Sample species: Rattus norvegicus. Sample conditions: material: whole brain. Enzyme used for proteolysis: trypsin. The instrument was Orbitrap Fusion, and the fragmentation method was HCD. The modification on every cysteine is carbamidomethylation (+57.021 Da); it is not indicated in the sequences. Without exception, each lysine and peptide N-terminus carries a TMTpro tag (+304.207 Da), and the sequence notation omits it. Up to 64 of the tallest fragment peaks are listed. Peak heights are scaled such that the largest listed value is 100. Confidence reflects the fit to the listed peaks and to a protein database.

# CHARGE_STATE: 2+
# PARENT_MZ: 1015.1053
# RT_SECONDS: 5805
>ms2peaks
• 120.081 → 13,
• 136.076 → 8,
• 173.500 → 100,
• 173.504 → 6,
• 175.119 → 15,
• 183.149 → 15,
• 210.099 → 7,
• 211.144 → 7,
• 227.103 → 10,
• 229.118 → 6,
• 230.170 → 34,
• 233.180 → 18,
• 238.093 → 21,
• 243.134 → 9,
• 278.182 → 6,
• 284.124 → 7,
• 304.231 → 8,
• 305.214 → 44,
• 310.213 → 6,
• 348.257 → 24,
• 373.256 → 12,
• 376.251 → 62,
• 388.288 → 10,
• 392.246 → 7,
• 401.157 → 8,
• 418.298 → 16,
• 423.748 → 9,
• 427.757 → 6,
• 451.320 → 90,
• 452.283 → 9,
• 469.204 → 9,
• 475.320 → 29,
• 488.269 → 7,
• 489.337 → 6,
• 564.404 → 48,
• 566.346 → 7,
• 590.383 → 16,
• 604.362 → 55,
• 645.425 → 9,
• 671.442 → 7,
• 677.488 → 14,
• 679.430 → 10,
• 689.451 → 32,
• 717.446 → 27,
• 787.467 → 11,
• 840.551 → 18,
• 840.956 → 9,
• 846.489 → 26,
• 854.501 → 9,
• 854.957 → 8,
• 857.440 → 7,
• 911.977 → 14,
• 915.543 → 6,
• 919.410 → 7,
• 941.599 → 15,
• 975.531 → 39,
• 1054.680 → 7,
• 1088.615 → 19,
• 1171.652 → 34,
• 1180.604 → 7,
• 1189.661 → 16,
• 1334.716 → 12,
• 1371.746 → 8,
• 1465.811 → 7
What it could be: {"AVEIEELTYIIK": 0.99}
Modified residues: only the fixed ones
Monoisotopic mass: 2028.2004 Da
Mass error: -2.1 ppm
Matched intensity: 56%
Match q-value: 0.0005
Protein: Syntaxin-5 (Stx5, Q08851)
Residues: 129-140
Precursor neutral mass: 2028.196 Da
Order not fixed by the main ion series: none
Explained peaks: {"451.32": "y1", "564.40": "y2", "677.49": "y3", "840.55": "y4", "941.60": "y5", "1054.68": "y6", "376.25": "b1", "475.32": "b2", "604.36": "b3", "717.45": "b4", "846.49": "b5", "975.53": "b6", "1088.62": "b7", "1189.66": "b8", "1465.81": "b10", "1171.65": "b8-H2O", "1334.72": "b9-H2O", "348.26": "a1", "689.45": "a4", "229.12": "internal VE", "243.13": "internal EI", "136.08": "immonium Y", "305.21": "cleaved tag"}